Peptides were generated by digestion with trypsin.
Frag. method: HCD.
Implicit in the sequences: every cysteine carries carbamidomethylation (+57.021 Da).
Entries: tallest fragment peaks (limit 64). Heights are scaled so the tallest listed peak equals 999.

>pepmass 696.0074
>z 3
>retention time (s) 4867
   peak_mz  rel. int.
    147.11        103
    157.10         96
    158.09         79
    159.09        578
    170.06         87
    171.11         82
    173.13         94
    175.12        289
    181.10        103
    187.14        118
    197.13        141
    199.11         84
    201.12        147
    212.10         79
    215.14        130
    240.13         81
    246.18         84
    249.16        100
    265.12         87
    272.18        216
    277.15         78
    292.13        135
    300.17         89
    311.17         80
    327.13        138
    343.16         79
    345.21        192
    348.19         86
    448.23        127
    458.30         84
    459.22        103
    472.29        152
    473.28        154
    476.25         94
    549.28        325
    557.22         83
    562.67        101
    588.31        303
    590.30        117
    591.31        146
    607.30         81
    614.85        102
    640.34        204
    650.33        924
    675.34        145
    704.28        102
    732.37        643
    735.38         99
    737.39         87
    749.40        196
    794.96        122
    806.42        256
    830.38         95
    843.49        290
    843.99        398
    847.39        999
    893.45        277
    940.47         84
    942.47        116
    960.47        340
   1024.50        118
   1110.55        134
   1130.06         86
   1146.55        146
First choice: GMYQALYIWIDGSGENIR
Confidence: 0.90
Close rivals: -
Modifications: none
Monoisotopic mass: 2084.9990 Da
Error: +0.7 ppm
Measured neutral mass: 2085.000 Da
Explained peaks: 175.12 (y1), 588.31 (y5), 675.34 (y6), 732.37 (y7), 847.39 (y8), 960.47 (y9), 1146.55 (y10), 940.47 (b8), 158.09 (y1-NH3), 830.38 (y8-NH3), 942.47 (y9-H2O), 348.19 (ALY internal), 476.25 (YQAL internal), 159.09 (imm(W))